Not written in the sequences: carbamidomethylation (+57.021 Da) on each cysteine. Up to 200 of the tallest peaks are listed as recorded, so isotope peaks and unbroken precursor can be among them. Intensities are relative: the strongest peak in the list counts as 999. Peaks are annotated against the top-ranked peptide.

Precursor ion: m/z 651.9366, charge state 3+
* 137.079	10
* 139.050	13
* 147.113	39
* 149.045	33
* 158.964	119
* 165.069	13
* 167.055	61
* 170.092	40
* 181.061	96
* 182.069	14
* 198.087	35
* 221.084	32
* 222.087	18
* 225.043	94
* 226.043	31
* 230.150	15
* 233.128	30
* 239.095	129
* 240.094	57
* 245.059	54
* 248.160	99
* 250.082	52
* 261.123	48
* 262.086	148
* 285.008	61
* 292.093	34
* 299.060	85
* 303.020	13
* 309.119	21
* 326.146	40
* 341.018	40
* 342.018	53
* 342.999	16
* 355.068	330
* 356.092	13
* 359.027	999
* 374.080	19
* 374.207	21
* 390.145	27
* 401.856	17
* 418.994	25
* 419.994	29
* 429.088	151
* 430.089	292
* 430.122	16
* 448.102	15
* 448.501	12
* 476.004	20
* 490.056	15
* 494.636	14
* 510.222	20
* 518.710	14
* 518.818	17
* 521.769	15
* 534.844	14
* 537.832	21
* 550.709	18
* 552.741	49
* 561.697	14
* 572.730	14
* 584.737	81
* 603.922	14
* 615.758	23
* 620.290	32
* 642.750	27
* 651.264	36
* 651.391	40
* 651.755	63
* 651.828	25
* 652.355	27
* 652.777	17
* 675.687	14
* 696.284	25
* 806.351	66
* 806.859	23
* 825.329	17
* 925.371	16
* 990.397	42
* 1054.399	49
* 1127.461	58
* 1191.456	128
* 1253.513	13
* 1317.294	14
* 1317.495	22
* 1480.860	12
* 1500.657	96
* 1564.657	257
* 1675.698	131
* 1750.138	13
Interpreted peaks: y1 (147.113), b2-CH4SO (198.087), y2-H2O (230.150), b2-NH3 (245.059), y2 (248.160), b2 (262.086), b3-CH4SO (326.146), PYI internal (374.207), b3 (390.145), y4 (510.222), y6 (696.284), y7 (825.329), y9-CH4SO (990.397), y9 (1054.399), y10-CH4SO (1127.461), y10 (1191.456), y13-CH4SO (1500.657), y13 (1564.657), y14-NH3 (1675.698)
Sequence: NM(ox)QPYIHNDEADM(ox)DTK (firm)
Chemical formula: C79H120N22O32S2
Matched intensity: 25%
Bonds covered: 9 of 15
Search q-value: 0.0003
Stretches of unproven order: N1-M2, P4-I6, N8-D9, A11-D12, M13-D14

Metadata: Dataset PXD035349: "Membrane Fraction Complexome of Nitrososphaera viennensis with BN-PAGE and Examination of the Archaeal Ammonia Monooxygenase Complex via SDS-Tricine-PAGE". The sample comes from Nitrososphaera viennensis EN76. The sample: strain: EN76; material: membrane fraction; medium: freshwater medium with ammonium chloride and pyruvate; setting: continuous bioreactor culture; extract: n-dodecyl-beta-D-maltoside solubilised membrane proteins, gel bands. Peptides were generated by digestion with trypsin. Spectra from Q Exactive HF. Fragments with a clear isotope pattern were recalculated as singly charged ions.